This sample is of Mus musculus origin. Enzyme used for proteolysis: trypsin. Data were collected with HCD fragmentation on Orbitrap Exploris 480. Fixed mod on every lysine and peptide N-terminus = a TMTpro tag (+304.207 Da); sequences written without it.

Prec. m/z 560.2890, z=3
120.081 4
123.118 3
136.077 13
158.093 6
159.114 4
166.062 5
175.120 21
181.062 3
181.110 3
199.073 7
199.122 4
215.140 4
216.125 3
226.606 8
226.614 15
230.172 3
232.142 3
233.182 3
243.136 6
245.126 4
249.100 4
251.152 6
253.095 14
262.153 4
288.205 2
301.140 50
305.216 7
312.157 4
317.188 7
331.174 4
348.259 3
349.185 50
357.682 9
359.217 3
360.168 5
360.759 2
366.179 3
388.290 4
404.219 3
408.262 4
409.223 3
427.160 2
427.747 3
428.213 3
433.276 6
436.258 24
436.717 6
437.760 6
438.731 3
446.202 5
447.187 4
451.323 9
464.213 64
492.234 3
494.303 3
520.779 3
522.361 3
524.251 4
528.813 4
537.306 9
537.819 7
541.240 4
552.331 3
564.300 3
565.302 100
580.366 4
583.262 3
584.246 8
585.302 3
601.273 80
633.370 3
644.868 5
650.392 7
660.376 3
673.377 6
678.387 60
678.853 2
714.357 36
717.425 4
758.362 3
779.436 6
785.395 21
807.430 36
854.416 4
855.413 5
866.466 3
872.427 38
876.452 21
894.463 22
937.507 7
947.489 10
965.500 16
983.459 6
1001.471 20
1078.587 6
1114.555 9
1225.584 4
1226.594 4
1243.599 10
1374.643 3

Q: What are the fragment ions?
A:
175.120  y1
262.153  y2
349.185  y3
464.213  y4
601.273  y5
301.140  y5++
714.357  y6
357.682  y6++
785.395  y7
872.427  y8
436.717  y8++
1001.471  y9
1114.555  y10
1243.599  y11
436.258  b1
565.302  b2
678.387  b3
807.430  b4
894.463  b5
965.500  b6
1078.587  b7
158.093  y1-NH3
245.126  y2-NH3
331.174  y3-H2O
446.202  y4-H2O
447.187  y4-NH3
583.262  y5-H2O
584.246  y5-NH3
854.416  y8-H2O
983.459  y9-H2O
492.234  y9-H2O++
1225.584  y11-H2O
660.376  b3-H2O
876.452  b5-H2O
947.489  b6-H2O
408.262  a1
537.306  a2
650.392  a3
779.436  a4
866.466  a5
937.507  a6
215.140  internal-EL-CO
243.136  internal-EL
251.152  internal-LH
253.095  internal-HD
366.179  internal-LHD
409.223  internal-SALH
427.160  internal-HDSS
305.216  whole tag
855.413  y8-H2O isotope
1226.594  y11-H2O isotope

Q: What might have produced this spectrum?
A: MELESALHDSSR (99%)

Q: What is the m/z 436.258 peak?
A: What appears at m/z 436.258 is b1, namely the first residue (M), charge 1+.

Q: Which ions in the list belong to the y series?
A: y1, y2, y3, y4, y5, y6, y7, y8, y9, y10 and y11.